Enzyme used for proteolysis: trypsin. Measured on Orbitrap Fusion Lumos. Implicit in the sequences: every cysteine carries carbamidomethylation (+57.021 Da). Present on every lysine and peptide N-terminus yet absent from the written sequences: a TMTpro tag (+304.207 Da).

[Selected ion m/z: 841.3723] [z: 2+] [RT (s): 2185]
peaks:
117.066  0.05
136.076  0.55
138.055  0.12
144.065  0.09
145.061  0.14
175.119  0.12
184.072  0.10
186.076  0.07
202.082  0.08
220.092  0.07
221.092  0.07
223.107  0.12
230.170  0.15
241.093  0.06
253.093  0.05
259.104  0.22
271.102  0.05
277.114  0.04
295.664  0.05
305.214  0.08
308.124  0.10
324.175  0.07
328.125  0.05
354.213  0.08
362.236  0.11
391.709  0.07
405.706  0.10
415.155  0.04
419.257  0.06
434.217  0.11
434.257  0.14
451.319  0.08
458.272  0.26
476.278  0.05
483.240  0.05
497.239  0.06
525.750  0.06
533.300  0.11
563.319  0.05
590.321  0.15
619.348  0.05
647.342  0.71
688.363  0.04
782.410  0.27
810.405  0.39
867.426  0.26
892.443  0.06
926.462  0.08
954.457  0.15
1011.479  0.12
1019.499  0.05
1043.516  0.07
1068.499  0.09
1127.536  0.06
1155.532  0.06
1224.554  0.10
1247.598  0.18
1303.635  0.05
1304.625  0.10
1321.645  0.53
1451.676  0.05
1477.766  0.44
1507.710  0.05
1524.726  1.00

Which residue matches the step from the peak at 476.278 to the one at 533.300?
The gap equals 57.022 and corresponds to glycine (G), which has a residue mass of 57.021.

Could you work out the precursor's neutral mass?
(m/z − 1.00728) × 2 = 1680.730 Da.

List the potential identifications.
GGGGGGYGSGGSSYGSGG
Assignment confidence: 99%
Competing matches: none

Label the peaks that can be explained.
y3: 220.092
y4: 277.114
b1: 362.236
b2: 419.257
b3: 476.278
b4: 533.300
b5: 590.321
b6: 647.342
b7: 810.405
b8: 867.426
b9: 954.457
b10: 1011.479
b11: 1068.499
b12: 1155.532
y3-H2O: 202.082
y4-H2O: 259.104
b3-H2O: 458.272
b13-H2O: 1224.554
a6: 619.348
a7: 782.410
a9: 926.462
a12: 1127.536
int(YGS): 308.124
imm Y: 136.076
whole tag: 305.214

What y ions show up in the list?
y3 and y4.